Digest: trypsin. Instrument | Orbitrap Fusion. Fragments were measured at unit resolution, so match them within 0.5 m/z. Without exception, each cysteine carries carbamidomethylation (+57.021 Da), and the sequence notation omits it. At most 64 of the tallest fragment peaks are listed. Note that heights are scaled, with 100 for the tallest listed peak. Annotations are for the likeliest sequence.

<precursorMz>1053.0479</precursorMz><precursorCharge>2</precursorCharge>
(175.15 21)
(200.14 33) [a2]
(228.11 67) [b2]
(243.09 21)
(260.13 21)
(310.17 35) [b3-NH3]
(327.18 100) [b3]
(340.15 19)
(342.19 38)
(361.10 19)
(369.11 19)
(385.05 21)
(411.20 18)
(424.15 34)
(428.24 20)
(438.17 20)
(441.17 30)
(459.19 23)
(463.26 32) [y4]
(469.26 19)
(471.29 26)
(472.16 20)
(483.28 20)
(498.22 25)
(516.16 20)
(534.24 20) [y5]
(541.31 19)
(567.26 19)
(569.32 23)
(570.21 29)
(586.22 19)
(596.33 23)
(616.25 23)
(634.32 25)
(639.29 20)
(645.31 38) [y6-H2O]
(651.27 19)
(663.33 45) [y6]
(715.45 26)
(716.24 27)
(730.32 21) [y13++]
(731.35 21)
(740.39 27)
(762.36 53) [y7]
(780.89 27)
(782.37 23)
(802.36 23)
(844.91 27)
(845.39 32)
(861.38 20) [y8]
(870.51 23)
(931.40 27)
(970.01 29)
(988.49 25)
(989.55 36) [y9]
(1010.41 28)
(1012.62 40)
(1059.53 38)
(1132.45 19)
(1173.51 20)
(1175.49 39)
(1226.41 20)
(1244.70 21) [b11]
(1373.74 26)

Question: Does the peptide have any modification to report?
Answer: No modifications to list.

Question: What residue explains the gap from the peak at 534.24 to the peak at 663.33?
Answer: Delta = 129.09; match: glutamate (E) (residue mass 129.04).

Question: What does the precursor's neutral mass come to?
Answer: Neutral mass: 2104.081 Da; formula: (m/z − 1.00728) × 2.

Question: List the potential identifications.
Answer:
  NLVVYGENLNQVVEANTTK | confident, 98%

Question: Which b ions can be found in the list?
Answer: b2, b3 and b11.

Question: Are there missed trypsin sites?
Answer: Missed sites: 0.

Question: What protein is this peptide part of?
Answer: Metallophosphoesterase (Tery_0082, Q11A84), residues 72 to 90.

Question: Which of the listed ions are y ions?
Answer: y4, y5, y6, y7, y8, y9 and y13.